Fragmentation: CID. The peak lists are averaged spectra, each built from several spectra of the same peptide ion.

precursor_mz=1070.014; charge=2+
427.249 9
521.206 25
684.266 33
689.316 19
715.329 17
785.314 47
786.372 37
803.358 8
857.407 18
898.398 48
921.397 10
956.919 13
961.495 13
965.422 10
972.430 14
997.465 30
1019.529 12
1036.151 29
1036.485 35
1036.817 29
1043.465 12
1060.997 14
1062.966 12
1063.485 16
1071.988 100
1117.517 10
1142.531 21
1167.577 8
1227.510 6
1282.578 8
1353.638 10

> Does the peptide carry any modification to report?
Yes. The peptide carries the following: carbamidomethylation on C5 and carbamidomethylation on C17.

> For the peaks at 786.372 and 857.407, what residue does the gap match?
For a gap of 71.035, the match is alanine (A), with residue mass 71.037.

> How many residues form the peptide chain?
19 residues.

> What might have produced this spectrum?
LIAEC(cam)QAADAVVLTYAC(cam)DR
Confidence: 0.99

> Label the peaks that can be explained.
| m/z | ion |
|---|---|
| 427.249 | b4 |
| 521.206 | y4 |
| 684.266 | y5 |
| 715.329 | b6 |
| 785.314 | y6 |
| 786.372 | b7 |
| 857.407 | b8 |
| 898.398 | y7 |
| 921.397 | y16^2 |
| 956.919 | y17^2 |
| 972.430 | b9 |
| 997.465 | y8 |
| 1043.465 | b10 |
| 1060.997 | parent-H2O^2 |
| 1142.531 | b11 |
| 1167.577 | y10 |
| 1282.578 | y11 |
| 1353.638 | y12 |

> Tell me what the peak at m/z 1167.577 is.
The peak at m/z 1167.577 is the ion y10, which here means the last 10 residues (AVVLTYACDR), charge 1+.

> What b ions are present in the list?
b4, b6, b7, b8, b9, b10 and b11.

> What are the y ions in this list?
y4, y5, y6, y7, y8, y10, y11, y12, y16 and y17.